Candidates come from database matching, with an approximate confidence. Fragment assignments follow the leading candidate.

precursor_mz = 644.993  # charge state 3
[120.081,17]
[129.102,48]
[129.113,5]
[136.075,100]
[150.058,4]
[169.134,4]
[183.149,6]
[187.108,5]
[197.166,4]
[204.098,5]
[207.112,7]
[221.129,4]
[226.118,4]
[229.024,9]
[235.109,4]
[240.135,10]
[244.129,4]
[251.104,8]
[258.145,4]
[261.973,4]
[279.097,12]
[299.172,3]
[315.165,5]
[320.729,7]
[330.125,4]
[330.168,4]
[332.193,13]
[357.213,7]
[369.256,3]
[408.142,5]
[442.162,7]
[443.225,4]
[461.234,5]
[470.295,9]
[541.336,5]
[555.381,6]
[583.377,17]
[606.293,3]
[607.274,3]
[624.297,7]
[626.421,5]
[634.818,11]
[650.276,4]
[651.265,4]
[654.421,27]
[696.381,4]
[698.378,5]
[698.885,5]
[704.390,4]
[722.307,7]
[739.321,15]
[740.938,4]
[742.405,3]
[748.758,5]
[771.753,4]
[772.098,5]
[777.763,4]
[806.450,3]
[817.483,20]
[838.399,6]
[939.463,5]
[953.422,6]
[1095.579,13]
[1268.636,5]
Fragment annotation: 136.075 imm(Y); 204.098 y2; 207.112 int. AY-CO; 226.118 b2-H2O; 235.109 int. AY; 240.135 int. EK-H2O; 244.129 b2; 251.104 int. YD-CO; 258.145 int. EK; 279.097 int. YD; 315.165 y3-NH3; 332.193 y3; 357.213 b3; 408.142 int. DYE; 442.162 int. YYD; 443.225 y4-H2O; 461.234 y4; 470.295 b4; 583.377 b5; 606.293 y5-H2O; 607.274 y5-NH3; 624.297 y5; 626.421 a6; 654.421 b6; 722.307 y6-NH3; 739.321 y6; 817.483 b7; 838.399 y7; 953.422 y8; 1095.579 b9
Candidate: KDLLIAYYDVDYEKNA [0.99]
Modifications: none | Formula: C89H133N19O29 | Share of listed intensity explained: 61% | Bond coverage: 13 of 15 | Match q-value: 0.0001 | Precursor neutral mass: 1931.957 Da | Order not fixed by the main ion series: K1-D2, N15-A16

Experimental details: Taxon: Homo sapiens. The sample: material: frontal cortex; clinical group: Alzheimer's disease. For digestion, Lys-N was used. Acquisition details: instrument Orbitrap Eclipse, fragmentation HCD.